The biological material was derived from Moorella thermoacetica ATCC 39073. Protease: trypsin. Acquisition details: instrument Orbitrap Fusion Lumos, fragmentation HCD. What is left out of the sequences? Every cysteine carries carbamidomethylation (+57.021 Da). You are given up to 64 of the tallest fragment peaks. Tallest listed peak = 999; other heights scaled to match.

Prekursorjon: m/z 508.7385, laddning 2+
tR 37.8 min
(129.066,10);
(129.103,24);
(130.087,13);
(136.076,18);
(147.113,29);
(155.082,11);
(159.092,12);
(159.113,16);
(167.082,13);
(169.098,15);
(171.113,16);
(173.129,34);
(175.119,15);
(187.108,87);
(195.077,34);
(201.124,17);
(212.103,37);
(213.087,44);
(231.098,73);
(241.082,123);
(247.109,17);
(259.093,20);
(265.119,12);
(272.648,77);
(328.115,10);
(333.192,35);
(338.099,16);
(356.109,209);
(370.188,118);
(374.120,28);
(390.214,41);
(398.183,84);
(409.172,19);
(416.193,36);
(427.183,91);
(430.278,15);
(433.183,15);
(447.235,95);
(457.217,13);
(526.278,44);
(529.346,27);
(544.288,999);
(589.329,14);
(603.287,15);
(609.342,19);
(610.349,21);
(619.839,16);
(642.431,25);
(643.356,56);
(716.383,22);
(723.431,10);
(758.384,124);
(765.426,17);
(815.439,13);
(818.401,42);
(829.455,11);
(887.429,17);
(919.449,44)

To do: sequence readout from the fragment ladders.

For the precursor at m/z 508.7385 in charge state 2+, the neutral mass is 1015.462 Da.

y ions read from the C-terminal end; the starting point is water plus a proton (19.018):
y1 147.113: +128.095 = K
y2 333.192: +186.079 = W
y3 390.214: +57.022 = G
y4 447.235: +57.021 = G
y5 544.288: +97.053 = P
y6 643.356: +99.068 = V
y7 758.384: +115.028 = D
y8 887.429: +129.045 = E
What remains between the final y ion and the whole peptide (MH+)? 129.04 = E

b ions: N-terminus first, starting mass one proton (1.007):
b2 259.093: +258.086 = perhaps E + E
b3 374.120: +115.027 = D

The peptide comes out as EEDVPGGWK, calculated mass 1015.461 Da.

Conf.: 0.99
Explained peaks:
| m/z | ion |
|---|---|
| 544.288 | y5 |
| 356.109 | b3-H2O |
| 758.384 | y7 |
| 241.082 | b2-H2O |
| 447.235 | y4 |
| 398.183 | int PGGW |
| 272.648 | y5^2+ |
| 231.098 | a2 |
| 643.356 | y6 |
| 390.214 | y3 |
| 212.103 | int PGG |
| 333.192 | y2 |
| 147.113 | y1 |
| 374.120 | b3 |
| 129.103 | y1-H2O |
| 259.093 | b2 |
| 887.429 | y8 |
| 130.087 | y1-NH3 |
| 159.092 | immonium W |
| 155.082 | int PG |